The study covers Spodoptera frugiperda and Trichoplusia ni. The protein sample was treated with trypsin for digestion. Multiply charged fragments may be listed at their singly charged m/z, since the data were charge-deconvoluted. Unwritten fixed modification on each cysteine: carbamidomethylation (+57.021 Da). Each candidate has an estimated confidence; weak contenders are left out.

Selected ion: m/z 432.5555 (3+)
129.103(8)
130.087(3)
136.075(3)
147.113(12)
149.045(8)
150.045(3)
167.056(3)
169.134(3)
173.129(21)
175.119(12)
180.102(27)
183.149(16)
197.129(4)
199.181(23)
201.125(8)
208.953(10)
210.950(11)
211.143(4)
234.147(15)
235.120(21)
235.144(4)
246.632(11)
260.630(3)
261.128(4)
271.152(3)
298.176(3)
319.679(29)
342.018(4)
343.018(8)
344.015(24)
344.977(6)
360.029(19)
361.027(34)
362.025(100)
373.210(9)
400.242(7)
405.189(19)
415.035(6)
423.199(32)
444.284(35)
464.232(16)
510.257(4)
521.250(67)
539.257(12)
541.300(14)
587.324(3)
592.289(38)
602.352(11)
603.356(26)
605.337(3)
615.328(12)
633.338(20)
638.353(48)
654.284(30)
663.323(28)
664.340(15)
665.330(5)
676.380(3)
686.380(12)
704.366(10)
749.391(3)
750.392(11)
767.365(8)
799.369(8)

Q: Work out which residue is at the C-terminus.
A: Arginine (R)

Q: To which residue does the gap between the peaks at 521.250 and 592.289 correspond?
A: The observed gap, 71.039, agrees with the residue mass of alanine (A), 71.037.

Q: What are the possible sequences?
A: HPSTPLAAGGTMR, probability 99%

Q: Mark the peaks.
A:
| m/z | ion |
|---|---|
| 175.12 | y1 |
| 464.23 | y4 |
| 521.25 | y5 |
| 261.13 | y5++ |
| 592.29 | y6 |
| 663.32 | y7 |
| 235.12 | b2 |
| 423.20 | b4 |
| 260.63 | b5++ |
| 633.34 | b6 |
| 704.37 | b7 |
| 405.19 | b4-H2O |
| 615.33 | b6-H2O |
| 605.34 | a6 |
| 676.38 | a7 |

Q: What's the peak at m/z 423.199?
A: The signal at m/z 423.199 corresponds to b4, namely the first 4 residues (HPST), charge 1+.

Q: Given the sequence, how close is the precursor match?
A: The theoretical m/z is 432.5557, which gives an error of -0.4 ppm.

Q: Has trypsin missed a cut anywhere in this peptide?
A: None present.